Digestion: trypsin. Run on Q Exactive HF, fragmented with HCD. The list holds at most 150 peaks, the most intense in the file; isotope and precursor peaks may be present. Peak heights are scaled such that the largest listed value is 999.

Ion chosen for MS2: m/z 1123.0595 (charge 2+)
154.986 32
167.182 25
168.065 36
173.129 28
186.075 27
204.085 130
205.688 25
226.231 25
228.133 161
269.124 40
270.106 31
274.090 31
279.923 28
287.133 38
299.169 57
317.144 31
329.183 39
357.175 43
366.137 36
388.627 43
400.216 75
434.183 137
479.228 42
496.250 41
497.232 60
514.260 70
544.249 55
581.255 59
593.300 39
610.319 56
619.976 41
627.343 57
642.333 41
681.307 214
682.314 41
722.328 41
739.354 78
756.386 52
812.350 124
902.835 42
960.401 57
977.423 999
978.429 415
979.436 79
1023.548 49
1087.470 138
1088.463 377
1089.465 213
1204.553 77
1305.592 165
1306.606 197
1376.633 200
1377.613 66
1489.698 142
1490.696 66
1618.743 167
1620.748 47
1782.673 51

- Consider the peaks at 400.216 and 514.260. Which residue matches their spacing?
  For a gap of 114.044, the match is asparagine (N), with residue mass 114.043.

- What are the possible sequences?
  LNATNIELATVQPGQNFHMF, 0.99

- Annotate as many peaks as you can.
  b2 at 228.133, internal NAT-18 at 269.124, internal NAT at 287.133, b3 at 299.169, internal TNI at 329.183, internal NIE at 357.175, b4 at 400.216, y3 at 434.183, b5-18 at 496.250, b5-17 at 497.232, b5 at 514.260, internal PGQNF at 544.249, y4 at 581.255, b6-17 at 610.319, b6 at 627.343, internal PGQNFH at 681.307, internal PGQNFH isotope at 682.314, b7-17 at 739.354, b7 at 756.386, y8-17 at 960.401, y8 at 977.423, y8 isotope at 978.429, y8 2nd isotope at 979.436, b10-18 at 1023.548, y9-17 at 1088.463, y9-17 isotope at 1089.465, y10 at 1204.553, y11 at 1305.592, y11 isotope at 1306.606, y12 at 1376.633, y13 at 1489.698, y13 isotope at 1490.696, y14 at 1618.743

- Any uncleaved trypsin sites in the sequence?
  Zero missed sites.

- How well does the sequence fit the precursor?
  Theory gives m/z 1123.0571; the error is then +2.1 ppm.

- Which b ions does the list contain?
  b2, b3, b4, b5, b6 and b7.

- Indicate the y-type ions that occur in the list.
  y3, y4, y8, y10, y11, y12, y13 and y14.